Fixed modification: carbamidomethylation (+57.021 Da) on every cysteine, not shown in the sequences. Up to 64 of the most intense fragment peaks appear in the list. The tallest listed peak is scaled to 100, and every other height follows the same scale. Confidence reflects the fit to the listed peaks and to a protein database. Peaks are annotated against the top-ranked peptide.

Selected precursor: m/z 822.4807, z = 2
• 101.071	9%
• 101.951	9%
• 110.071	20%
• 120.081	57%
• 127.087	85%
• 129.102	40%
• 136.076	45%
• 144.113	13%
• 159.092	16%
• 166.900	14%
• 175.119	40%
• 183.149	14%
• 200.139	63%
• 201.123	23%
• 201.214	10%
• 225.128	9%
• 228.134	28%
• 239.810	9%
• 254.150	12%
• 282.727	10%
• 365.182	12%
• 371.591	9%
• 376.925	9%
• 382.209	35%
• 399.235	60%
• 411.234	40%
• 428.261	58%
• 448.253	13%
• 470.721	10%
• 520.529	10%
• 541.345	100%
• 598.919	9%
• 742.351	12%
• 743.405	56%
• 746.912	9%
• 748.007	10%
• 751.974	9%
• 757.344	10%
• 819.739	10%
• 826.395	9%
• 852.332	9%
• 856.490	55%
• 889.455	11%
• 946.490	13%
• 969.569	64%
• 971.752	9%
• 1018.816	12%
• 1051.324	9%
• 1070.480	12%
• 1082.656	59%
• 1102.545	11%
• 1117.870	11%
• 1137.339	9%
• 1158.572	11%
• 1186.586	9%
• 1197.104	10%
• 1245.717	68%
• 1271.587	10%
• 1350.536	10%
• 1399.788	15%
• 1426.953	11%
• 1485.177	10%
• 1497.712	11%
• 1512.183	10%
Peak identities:
175.119,y1 +R
428.261,y4 +PGV
541.345,y5 +L
743.405,y7 +SD
856.490,y8 +L
969.569,y9 +L
1082.656,y10 +L
1245.717,y11 +Y
399.235,b3 +(carb)-NLK
411.234,y4-NH3
382.209,b3-NH3
201.123,int LS
254.150,int PGV
136.076,immonium Y
Matches:
1) (carb)-NLKYLLLSDLPGVR: 0.85
2) NLK(carb)YLLLSDLPGVR: 0.15
Too few site-determining ions to place the modification firmly.
Mods: carbamylation on the N-terminus
Formula: C75H126N20O21
Intensity explained: 48%
Protein match: ATP synthase subunit s, mitochondrial (DMAC2L, Q99766)
Taxon: Homo sapiens
Precursor neutral mass: 1642.947 Da
Order taken from the database: N1-K3, S8-D9, P11-V13

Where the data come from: Sample species: Homo sapiens. The sample: clinical group: histologically normal; time: adult; material: CD4+ T cells; extract: SDS-PAGE gel protein fractionation; method: gel fractionation, LTQ Orbitrap Velos; fraction: 12. Enzyme used for proteolysis: trypsin. The method of fragmentation was HCD.